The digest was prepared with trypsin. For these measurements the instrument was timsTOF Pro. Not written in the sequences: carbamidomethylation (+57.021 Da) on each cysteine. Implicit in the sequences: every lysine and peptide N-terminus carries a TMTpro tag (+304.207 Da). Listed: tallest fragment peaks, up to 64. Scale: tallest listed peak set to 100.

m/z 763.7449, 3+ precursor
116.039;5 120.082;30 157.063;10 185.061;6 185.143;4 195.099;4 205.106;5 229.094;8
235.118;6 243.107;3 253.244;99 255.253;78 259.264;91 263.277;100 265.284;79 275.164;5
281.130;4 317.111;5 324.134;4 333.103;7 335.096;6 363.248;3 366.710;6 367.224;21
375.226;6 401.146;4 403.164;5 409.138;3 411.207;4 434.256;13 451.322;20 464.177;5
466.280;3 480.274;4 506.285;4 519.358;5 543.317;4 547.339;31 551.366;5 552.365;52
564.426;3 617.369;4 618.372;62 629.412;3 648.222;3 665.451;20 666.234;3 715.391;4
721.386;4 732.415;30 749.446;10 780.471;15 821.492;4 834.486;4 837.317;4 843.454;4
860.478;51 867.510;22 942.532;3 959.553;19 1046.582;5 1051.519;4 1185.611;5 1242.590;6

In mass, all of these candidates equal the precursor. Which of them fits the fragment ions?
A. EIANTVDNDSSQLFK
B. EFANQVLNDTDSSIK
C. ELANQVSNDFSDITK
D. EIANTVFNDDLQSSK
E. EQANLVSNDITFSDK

Option C. Matches among the b and y ions: 5 for A, 2 for B, 13 for C, 5 for D and 6 for E.

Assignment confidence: high, 99%
Annotation: 120.082 = imm(F); 317.111 = internal SND; 434.256 = b1; 451.322 = y1; 464.177 = internal SNDF; 547.339 = b2; 552.365 = y2; 618.372 = b3; 665.451 = y3; 715.391 = y10 2+; 732.415 = b4; 780.471 = y4; 843.454 = b5-NH3; 860.478 = b5; 867.510 = y5; 942.532 = b6-NH3; 959.553 = b6; 1046.582 = b7